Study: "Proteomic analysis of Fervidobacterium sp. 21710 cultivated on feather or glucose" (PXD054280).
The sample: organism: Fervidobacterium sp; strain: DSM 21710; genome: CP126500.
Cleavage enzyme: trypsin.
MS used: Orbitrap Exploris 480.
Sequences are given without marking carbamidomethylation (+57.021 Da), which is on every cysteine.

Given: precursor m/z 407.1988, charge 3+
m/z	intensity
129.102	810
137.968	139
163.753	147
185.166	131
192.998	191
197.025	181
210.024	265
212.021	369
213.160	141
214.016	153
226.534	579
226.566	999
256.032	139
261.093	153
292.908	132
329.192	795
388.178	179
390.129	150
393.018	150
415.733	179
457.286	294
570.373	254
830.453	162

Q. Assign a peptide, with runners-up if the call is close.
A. MEEMELKPGR, probability 99%

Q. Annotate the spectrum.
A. 329.192 = y3, 457.286 = y4, 570.373 = y5, 830.453 = y7, 415.733 = y7^2, 261.093 = b2, 390.129 = b3

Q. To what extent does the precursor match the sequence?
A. m/z calculated: 407.1985. Resulting error: +0.7 ppm.

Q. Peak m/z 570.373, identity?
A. Ion y5 is the peak at m/z 570.373: the last 5 residues (LKPGR), charge 1+.

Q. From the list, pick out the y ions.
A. y3, y4, y5 and y7.